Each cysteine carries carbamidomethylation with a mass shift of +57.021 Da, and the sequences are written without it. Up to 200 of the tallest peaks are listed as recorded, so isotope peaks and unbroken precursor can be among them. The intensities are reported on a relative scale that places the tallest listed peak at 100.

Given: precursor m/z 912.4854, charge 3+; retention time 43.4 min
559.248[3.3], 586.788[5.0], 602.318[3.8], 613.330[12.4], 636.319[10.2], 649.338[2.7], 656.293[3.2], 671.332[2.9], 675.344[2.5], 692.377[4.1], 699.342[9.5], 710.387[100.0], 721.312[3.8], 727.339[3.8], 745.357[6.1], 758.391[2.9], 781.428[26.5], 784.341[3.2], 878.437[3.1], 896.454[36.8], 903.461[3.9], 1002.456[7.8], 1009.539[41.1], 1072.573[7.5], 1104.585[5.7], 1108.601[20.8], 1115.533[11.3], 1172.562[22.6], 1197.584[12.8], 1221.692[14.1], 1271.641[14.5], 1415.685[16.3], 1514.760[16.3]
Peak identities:
613.330: y7+
710.387: y8+ +P
781.428: y9+ +A
896.454: y10+ +D
1009.539: y11+ +L
1108.601: y12+ +V
1221.692: y13+ +L
559.248: b5+
745.357: b7+ +SV
1002.456: b9+ +EQ
1115.533: b10+ +L
1172.562: b11+ +G
1271.641: b12+ +V
1415.685: b14+ +SG
1514.760: b15+ +V
692.377: y8-H2O+
878.437: y10-H2O+
727.339: b7-H2O+
656.293: internal PDQSVE
Best match: FAPDQSVEQLGVSGVLVLDAPPSGPAGK (confidence 0.99)
PTMs: none | Theoretical neutral mass: 2734.4178 Da | Precursor error: +6.1 ppm | Matched intensity: 83% | Backbone bonds with an ion: 14 of 27 | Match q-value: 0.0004 | Observed mass: 2734.434 Da | Residues the ladder does not order: F1-Q5, S6-V7, E8-Q9, S13-G14, P22-K28

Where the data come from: Sample: Arabidopsis thaliana. Sample details: strain: Col-0; time: 2.5 weeks growth; medium: soil, 16 hour photoperiod. Protein cleavage by trypsin. Instrument of acquisition: Q Exactive.